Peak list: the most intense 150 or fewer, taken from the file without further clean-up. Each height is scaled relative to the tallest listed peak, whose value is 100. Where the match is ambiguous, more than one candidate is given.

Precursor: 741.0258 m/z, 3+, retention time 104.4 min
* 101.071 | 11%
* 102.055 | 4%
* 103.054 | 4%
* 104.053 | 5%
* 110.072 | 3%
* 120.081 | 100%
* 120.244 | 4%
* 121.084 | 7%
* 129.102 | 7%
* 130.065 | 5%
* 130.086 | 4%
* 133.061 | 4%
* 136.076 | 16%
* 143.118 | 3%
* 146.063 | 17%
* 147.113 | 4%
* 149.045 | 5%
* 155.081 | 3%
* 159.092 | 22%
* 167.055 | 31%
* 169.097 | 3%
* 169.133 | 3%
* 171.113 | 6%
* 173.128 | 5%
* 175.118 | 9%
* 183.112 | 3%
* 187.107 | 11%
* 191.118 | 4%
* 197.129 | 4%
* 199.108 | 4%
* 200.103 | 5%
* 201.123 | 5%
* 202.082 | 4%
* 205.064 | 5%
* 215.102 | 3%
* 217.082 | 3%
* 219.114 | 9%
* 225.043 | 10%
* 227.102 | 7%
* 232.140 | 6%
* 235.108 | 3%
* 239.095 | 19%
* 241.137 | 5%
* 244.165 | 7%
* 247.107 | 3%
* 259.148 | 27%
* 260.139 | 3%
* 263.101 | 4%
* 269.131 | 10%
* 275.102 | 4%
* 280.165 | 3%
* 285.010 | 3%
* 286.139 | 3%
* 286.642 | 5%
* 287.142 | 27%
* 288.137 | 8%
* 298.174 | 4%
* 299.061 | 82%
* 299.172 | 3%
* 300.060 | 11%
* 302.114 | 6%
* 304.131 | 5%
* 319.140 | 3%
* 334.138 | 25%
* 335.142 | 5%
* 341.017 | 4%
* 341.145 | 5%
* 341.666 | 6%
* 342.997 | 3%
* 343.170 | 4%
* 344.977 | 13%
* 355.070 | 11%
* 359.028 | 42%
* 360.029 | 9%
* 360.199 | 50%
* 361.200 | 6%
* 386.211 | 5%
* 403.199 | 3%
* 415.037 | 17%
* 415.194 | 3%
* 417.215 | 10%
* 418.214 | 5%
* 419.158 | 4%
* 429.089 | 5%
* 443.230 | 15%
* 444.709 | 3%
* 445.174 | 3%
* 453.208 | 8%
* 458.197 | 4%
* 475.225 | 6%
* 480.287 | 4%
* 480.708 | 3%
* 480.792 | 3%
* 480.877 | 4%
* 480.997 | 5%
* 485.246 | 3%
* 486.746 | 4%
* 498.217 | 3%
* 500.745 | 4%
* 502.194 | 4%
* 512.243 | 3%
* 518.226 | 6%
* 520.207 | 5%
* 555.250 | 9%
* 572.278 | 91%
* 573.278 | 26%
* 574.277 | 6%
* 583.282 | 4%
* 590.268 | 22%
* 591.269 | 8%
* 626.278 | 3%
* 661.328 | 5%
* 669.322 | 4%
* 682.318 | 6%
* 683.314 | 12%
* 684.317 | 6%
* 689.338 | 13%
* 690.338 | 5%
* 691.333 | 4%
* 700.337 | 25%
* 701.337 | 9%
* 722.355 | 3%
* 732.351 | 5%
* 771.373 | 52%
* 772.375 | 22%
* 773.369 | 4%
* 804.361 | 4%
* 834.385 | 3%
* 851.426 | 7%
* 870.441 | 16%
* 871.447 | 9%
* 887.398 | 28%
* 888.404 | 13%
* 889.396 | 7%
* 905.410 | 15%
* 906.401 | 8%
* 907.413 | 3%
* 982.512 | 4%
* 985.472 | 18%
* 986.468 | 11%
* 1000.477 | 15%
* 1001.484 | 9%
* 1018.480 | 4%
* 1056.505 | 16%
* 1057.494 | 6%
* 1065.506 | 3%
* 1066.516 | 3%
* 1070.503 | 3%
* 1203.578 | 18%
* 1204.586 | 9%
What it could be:
* [+42.0106]-MLVGM[+15.9949]VDTIFADVAQPDQGR (likely)
Fragment matches: imm Q 101.07, imm M 104.05, imm F 120.08, imm F iso1 121.08, int(VA-CO) 143.12, a1 146.06, int(VA) 171.11, y1 175.12, int(VD-CO) 187.11, int(FA-CO) 191.12, int(AQ) 200.10, int(GM[+15.9949]) 205.06, int(VD) 215.10, int(DT) 217.08, int(FA) 219.11, y2 232.14, a2 259.15, b2-H2O 269.13, int(ADV) 286.14, y5++ 286.64, b2 287.14, int(VAQ) 299.17, int(VGM[+15.9949]) 304.13, int(FAD) 334.14, int(FAD) iso1 335.14, int(QPD) 341.15, y6-H2O++ 341.67, y3-NH3 343.17, y3 360.20, y3 iso1 361.20, b3 386.21, int(VGM[+15.9949]V) 403.20, int(LVGM[+15.9949]) 417.22, int(LVGM[+15.9949]) iso1 418.21, int(GM[+15.9949]VD) 419.16, b4 443.23, y4-NH3 458.20, y4 475.23, y5-NH3 555.25, y5 572.28, y5 iso1 573.28, y5 iso2 574.28, b5 590.27, b5 iso1 591.27, y6-NH3 683.31, y6-NH3 iso1 684.32, b6 689.34, b6 iso1 690.34, y6 700.34, y6 iso1 701.34, y7 771.37, y7 iso1 772.38, b7 804.36, y8 870.44, y8 iso1 871.45, b8-H2O 887.40, b8-H2O iso1 888.40, b8 905.41, y9 985.47, y9 iso1 986.47, b9-H2O 1000.48, b9-H2O iso1 1001.48, y10 1056.51, y11 1203.58, y11 iso1 1204.59

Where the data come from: Species: Drosophila melanogaster. Protein cleavage by trypsin. Instrument: Q Exactive; fragmentation: HCD.